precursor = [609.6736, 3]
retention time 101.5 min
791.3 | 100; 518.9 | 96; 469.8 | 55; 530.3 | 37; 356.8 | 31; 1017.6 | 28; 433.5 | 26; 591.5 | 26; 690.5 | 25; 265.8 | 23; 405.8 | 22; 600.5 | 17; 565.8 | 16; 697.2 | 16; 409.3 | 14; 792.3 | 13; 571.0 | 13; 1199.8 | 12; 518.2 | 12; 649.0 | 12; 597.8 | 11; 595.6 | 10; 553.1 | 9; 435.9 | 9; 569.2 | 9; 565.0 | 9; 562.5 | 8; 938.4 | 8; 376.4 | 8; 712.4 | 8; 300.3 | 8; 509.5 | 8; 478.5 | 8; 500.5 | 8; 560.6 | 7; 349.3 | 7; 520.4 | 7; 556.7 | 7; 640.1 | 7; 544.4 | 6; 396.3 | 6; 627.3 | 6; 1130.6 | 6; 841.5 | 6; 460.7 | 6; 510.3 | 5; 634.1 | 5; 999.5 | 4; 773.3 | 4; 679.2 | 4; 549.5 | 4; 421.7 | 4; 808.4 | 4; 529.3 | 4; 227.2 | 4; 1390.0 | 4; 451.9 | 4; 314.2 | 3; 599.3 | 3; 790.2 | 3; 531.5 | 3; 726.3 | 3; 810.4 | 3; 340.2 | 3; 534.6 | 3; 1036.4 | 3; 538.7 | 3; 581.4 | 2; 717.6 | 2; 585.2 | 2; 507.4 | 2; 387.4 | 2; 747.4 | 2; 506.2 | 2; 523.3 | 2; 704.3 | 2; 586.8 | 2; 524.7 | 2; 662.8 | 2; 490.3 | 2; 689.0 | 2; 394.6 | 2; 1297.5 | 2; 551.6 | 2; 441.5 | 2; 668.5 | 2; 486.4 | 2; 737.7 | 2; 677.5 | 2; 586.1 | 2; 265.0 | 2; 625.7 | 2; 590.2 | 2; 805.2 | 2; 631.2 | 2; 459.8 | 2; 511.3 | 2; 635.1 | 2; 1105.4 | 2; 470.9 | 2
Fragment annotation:
* 376.4 = y1
* 433.5 = y2
* 530.3 = y3
* 265.8 = y3(2+)
* 697.2 = y4
* 810.4 = y5
* 405.8 = y5(2+)
* 1036.4 = y7
* 518.9 = y7(2+)
* 569.2 = y8(2+)
* 690.5 = b4
* 791.3 = b5
* 1017.6 = b7
* 1130.6 = b8
* 565.8 = b8(2+)
* 599.3 = y4-H3PO4
* 300.3 = y4-H3PO4(2+)
* 712.4 = y5-H3PO4
* 356.8 = y5-H3PO4(2+)
* 841.5 = y6-H3PO4
* 938.4 = y7-H3PO4
* 520.4 = y8-H3PO4(2+)
* 435.9 = b6-H2O(2+)
* 1199.8 = b9-H3PO4
* 600.5 = b9-H3PO4(2+)
* 649.0 = b10-H3PO4(2+)
* 549.5 = a3
* 469.8 = y7-H3PO4(2+) or y6(2+)
* 531.5 = y3+i
* 792.3 = b5+i
Peptide: (tmt)-TFVLTPELS(ph)PGK(tmt)
Estimated probability: 0.99
Other possibilities: nothing close
Modifications: a TMT 6/10/11-plex tag on the N-terminus, phosphorylation on S9 and a TMT 6/10/11-plex tag on K12 | Explained intensity: 66% | Bonds covered: 7 of 11 | From protein: Mdm2-binding protein (MTBP, Q96DY7) | Residues: 631-642

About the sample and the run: In terms of species, the sample is from Homo sapiens. Conditions of this sample: strain: HEK293T; material: cells; extract: phosphopeptide enrichment (Fe-NTA); fraction: 1. The peptides result from digestion with trypsin. Peptides were fragmented with CID and the spectra were recorded on Orbitrap Fusion Lumos. Fragment masses are of low resolution, good to about 0.5 m/z.